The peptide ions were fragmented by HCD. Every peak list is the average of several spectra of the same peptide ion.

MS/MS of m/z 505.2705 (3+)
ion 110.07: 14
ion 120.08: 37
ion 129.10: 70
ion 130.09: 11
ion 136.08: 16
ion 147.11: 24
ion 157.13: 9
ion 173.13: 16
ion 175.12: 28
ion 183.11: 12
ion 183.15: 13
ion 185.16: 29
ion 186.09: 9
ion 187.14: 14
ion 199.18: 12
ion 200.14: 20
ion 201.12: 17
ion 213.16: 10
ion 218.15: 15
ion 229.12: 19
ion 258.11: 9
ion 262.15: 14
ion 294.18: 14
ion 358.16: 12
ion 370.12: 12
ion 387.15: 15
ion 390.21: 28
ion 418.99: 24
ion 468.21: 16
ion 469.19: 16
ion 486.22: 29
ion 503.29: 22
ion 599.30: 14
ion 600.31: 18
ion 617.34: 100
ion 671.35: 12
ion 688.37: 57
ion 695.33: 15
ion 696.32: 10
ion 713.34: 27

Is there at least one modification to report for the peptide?
No modification to report.

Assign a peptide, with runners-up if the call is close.
QEEVINIANIQSR, probability 99%

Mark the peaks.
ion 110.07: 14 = unknown
ion 120.08: 37 = unknown
ion 129.10: 70 = unknown
ion 130.09: 11 = unknown
ion 136.08: 16 = unknown
ion 147.11: 24 = unknown
ion 157.13: 9 = unknown
ion 173.13: 16 = unknown
ion 175.12: 28 = y(1)+
ion 183.11: 12 = unknown
ion 183.15: 13 = unknown
ion 185.16: 29 = int. VI-CO
ion 186.09: 9 = int. AN
ion 187.14: 14 = unknown
ion 199.18: 12 = unknown
ion 200.14: 20 = unknown
ion 201.12: 17 = int. EV-CO
ion 213.16: 10 = int. VI
ion 218.15: 15 = unknown
ion 229.12: 19 = int. EV
ion 258.11: 9 = b(2)+
ion 262.15: 14 = y(2)+
ion 294.18: 14 = unknown
ion 358.16: 12 = int. EEV
ion 370.12: 12 = b(3)-NH3+
ion 387.15: 15 = b(3)+
ion 390.21: 28 = y(3)+
ion 418.99: 24 = unknown
ion 468.21: 16 = b(4)-H2O+
ion 469.19: 16 = b(4)-NH3+
ion 486.22: 29 = b(4)+
ion 503.29: 22 = y(4)+
ion 599.30: 14 = b(5)+
ion 600.31: 18 = y(5)-NH3+
ion 617.34: 100 = y(5)+
ion 671.35: 12 = y(6)-NH3+
ion 688.37: 57 = y(6)+
ion 695.33: 15 = b(6)-H2O+
ion 696.32: 10 = b(6)-NH3+
ion 713.34: 27 = b(6)+

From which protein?
Protein translocase subunit SecD (secD, P0AG90), residues 389 to 401.

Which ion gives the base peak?
For m/z 617.34, the assignment is y(5)+: the last 5 residues (NIQSR), charge 1+.

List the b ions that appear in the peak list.
b2, b3, b4, b5 and b6.

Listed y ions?
y1, y2, y3, y4, y5 and y6.